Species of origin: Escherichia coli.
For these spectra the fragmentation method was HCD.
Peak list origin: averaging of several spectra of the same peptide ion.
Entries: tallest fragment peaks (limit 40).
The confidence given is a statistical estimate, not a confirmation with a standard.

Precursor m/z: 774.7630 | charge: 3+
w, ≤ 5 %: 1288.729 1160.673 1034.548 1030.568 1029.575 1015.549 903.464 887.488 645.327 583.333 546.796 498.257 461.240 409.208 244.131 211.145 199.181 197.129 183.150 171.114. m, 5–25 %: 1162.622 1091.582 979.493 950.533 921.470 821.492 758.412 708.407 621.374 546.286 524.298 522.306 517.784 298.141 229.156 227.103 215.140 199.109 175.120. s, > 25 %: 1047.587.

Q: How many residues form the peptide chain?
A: 21 amino acid residues.

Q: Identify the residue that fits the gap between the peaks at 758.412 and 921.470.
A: Gap 163.058: tyrosine (Y), residue mass 163.063.

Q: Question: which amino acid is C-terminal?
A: Arginine (R)

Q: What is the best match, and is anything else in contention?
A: FPAETVLYLGALPELSVSFLR
Confidence: 99%

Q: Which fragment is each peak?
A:
- int(LG), 171.114
- y1, 175.120
- int(LP-28), 183.150
- int(PE-28), 199.109
- int(LP), 211.145
- int(PE), 227.103
- int(PAE), 298.141
- int(PAETV), 498.257
- y4, 522.306
- y9(2+), 524.298
- y5, 621.374
- b6, 645.327
- y6, 708.407
- b7, 758.412
- y7, 821.492
- b8-18, 903.464
- b8, 921.470
- y8, 950.533
- y9-18, 1029.575
- y9-17, 1030.568
- y9, 1047.587
- b10, 1091.582
- y10, 1160.673
- b11, 1162.622
- y12, 1288.729